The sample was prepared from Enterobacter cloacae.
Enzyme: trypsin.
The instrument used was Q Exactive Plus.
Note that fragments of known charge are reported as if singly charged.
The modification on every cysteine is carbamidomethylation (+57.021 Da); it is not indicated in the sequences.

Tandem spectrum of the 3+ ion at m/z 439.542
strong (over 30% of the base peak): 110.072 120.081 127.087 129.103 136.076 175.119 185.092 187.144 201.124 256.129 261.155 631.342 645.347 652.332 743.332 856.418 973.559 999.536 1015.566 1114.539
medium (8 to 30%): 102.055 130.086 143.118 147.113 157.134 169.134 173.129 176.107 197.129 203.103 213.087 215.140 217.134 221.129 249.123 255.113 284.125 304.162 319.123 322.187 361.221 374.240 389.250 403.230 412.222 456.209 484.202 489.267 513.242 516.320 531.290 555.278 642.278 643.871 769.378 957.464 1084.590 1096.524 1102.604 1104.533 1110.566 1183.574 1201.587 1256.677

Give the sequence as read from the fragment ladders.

Charge 3+ and m/z 439.542 put the neutral mass of the precursor at 1315.604 Da.

Stepping through the y ions from the C-terminus, beginning from water plus a proton (19.018):
y1 147.113: +128.095 = K
y2 261.155: +114.042 = N
y4 513.242: +252.087 = a gap, perhaps D + H
y6 743.332: +230.090 = a gap, perhaps E + T, or M + V
y7 856.418: +113.086 = L/I
y8 957.464: +101.046 = T
y9 1104.533: +147.069 = F
y10 1201.587: +97.054 = P
Interval from the last y ion to the full peptide (MH+): 115.02 = D

Together the steps give DPFTL[230.090 Da][252.087 Da]NK, with each open stretch written as its mass. Mass does not tell L from I, so L stands for either.

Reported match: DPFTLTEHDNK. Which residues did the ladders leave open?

TE weighs 230.090, for the gap of 230.090.
HD weighs 252.086, for the gap of 252.087.
Whole peptide: calculated 1315.604 Da, measured 1315.604.

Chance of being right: 99%
What each peak is:
ion	m/z
y1	147.113
y2	261.155
y4	513.242
y6	743.332
y7	856.418
y8	957.464
y9	1104.533
y10	1201.587
b2	213.087
y1-H2O	129.103
y1-NH3	130.086
y10-H2O	1183.574
a2	185.092
imm(E)	102.055
imm(H)	110.072
imm(F)	120.081